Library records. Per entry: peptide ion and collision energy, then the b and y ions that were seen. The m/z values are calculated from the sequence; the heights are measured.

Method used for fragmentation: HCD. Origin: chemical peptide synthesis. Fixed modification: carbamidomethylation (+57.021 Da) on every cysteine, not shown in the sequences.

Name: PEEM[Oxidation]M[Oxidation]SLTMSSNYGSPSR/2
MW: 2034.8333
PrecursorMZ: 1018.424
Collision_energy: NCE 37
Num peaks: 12
175.1190 28 y1
227.1026 56 b2
356.1452 41 b3
359.2037 46 y3
503.2572 15 y5
666.3206 15 y6
867.3955 28 y8
954.4276 78 y9
1085.4680 38 y10
1186.5157 100 y11
1299.5997 36 y12
1386.6318 46 y13

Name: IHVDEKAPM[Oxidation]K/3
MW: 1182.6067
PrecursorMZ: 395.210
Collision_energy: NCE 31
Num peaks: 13
147.1128 47 y1
231.6227 12 y4^2
251.1503 96 b2
294.1482 14 y2
350.2187 15 b3
360.1915 31 y6^2
391.2010 100 y3
417.7049 24 y7^2
462.2381 62 y4
465.2456 60 b4
467.2391 24 y8^2
535.7686 53 y9^2
834.4026 15 y7

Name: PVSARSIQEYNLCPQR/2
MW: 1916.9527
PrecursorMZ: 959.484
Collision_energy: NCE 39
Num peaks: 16
175.1190 100 y1
197.1284 67 b2
284.1605 33 b3
400.2303 44 y3
484.7616 22 b9^2
511.2987 34 b5
560.2609 19 y4
787.3879 28 y6
950.4512 68 y7
968.5160 45 b9
1079.4939 28 y8
1207.5525 34 y9
1245.6222 39 b11
1320.6365 37 y10
1358.7063 20 b12
1407.6686 48 y11

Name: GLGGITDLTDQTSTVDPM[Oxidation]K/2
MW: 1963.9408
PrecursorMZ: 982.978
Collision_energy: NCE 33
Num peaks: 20
147.1128 7 y1
171.1128 9 b2
228.1343 11 b3
285.1557 43 b4
294.1482 8 y2
391.2010 100 y3
398.2398 11 b5
499.2875 7 b6
506.2279 26 y4
605.2963 10 y5
614.3144 10 b7
706.3440 11 y6
793.3760 13 y7
894.4237 11 y8
1022.4823 11 y9
1137.5093 15 y10
1238.5569 28 y11
1351.6410 8 y12
1466.6680 10 y13
1567.7156 15 y14

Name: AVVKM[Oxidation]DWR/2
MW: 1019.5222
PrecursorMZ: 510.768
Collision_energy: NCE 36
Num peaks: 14
171.1128 28 b2
175.1190 10 y1
270.1812 3 b3
361.1983 100 y2
376.1814 10 y5^2
425.7156 6 y6^2
475.2498 1 y7^2
476.2252 7 y3
545.3116 1 b5
623.2606 14 y4
660.3385 4 b6
751.3556 14 y5
850.4240 10 y6
949.4924 1 y7

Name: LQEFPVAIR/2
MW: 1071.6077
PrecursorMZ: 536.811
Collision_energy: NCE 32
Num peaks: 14
175.1190 7 y1
242.1499 35 b2
278.1843 10 y5^2
288.2030 2 y2
351.7185 2 y6^2
359.2401 5 y3
371.1925 15 b3
458.3085 3 y4
480.2691 1 y8^2
518.2609 1 b4
555.3613 62 y5
702.4297 38 y6
831.4723 100 y7
959.5309 4 y8

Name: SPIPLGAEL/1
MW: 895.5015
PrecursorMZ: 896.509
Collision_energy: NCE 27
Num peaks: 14
185.0921 2 b2
261.1445 1 y2
298.1761 5 b3
332.1816 1 y3
389.2031 2 y4
395.2289 4 b4
502.2871 2 y5
508.3130 6 b5
565.3344 4 b6
599.3399 100 y6
636.3715 9 b7
712.4240 6 y7
765.4141 8 b8
809.4767 1 y8

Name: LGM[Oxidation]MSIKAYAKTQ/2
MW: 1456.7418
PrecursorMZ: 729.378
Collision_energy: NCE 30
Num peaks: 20
147.0764 100 y1
171.1128 9 b2
248.1241 88 y2
318.1482 43 b3
376.2191 27 y3
447.2562 20 y4
449.1887 8 b4
536.2207 10 b5
610.3195 21 y5
656.3436 65 b12^2
672.8361 28 y12^2
681.3566 27 y6
809.4516 40 y7
848.4368 18 b8
922.5356 23 y8
1009.5677 26 y9
1011.5002 17 b9
1082.5374 32 b10
1140.6082 14 y10
1210.6323 21 b11

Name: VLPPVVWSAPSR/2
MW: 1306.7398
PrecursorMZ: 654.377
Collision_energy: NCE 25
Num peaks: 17
175.1190 1 y1
213.1598 2 b2
310.2125 1 b3
359.2037 1 y3
407.2653 1 b4
430.2408 1 y4
499.7745 1 y9^2
506.3337 1 b5
517.2729 1 y5
548.3009 100 y10^2
604.8430 1 y11^2
703.3522 1 y6
791.4814 1 b7
802.4206 1 y7
901.4890 1 y8
998.5418 3 y9
1095.5946 5 y10

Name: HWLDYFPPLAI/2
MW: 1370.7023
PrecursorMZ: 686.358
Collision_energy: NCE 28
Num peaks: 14
132.1019 20 y1
203.1390 22 y2
324.1455 5 b2
413.2758 9 y4
431.6978 9 b6^2
480.2242 43 b7^2
510.3286 50 y5
528.7505 8 b8^2
552.2565 5 b4
620.8111 4 b10^2
715.3198 15 b5
862.3882 100 b6
959.4410 7 b7
1169.5779 14 b9

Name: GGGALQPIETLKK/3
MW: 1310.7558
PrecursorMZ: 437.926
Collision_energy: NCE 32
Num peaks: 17
115.0502 31 b2
147.1128 19 y1
172.0717 29 b3
243.1088 30 b4
275.2078 17 y2
356.1928 18 b5
388.2918 7 y3
414.7631 51 y7^2
478.7924 3 y8^2
484.2514 7 b6
489.3395 20 y4
535.3344 4 y9^2
581.3042 3 b7
618.3821 40 y5
731.4662 14 y6
828.5189 100 y7
956.5775 4 y8

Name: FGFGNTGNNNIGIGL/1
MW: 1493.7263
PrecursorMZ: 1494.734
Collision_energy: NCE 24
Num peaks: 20
472.3130 1 y5
523.2300 1 b5
586.3559 2 y6
624.2776 2 b6
681.2991 1 b7
700.3988 3 y7
795.3420 9 b8
814.4418 4 y8
871.4632 12 y9
909.3849 15 b9
972.5109 12 y10
1023.4279 20 b10
1086.5538 5 y11
1136.5120 100 b11
1143.5753 11 y12
1193.5334 17 b12
1290.6437 8 y13
1306.6174 94 b13
1347.6652 3 y14
1363.6389 15 b14